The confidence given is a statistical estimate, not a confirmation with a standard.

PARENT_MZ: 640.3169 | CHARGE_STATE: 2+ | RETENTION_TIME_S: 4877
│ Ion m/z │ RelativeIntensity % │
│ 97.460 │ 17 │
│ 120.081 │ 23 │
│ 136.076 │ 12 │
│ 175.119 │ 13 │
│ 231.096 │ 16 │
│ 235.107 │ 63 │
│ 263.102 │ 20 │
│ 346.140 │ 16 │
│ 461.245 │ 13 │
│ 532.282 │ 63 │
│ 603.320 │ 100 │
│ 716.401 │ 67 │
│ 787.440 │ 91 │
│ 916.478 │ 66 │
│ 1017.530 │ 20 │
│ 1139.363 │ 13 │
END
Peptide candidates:
- DFTEALAANATR, 99%
Chemical formula: C54H86N16O20 | Mass error: -0.9 ppm | Bond coverage: 8 of 11 | Neutral mass: 1278.619 Da | Order taken from the database: D1-F2, N9-T11
Identified fragments: immonium F = 120.081, y(1) = 175.119, TE internal = 231.096, a(2) = 235.107, b(2) = 263.102, b(3)-H2O = 346.140, y(4) = 461.245, y(5) = 532.282, y(6) = 603.320, y(7) = 716.401, y(8) = 787.440, y(9) = 916.478, y(10) = 1017.530

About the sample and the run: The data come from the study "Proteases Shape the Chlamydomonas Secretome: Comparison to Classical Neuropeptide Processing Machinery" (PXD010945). The sample comes from Chlamydomonas reinhardtii. Sample details: material: soluble secretome of mating gametes; extract: SDS-PAGE gel slice, tryptic digest. The proteins underwent trypsin digestion. Recorded on Orbitrap Fusion.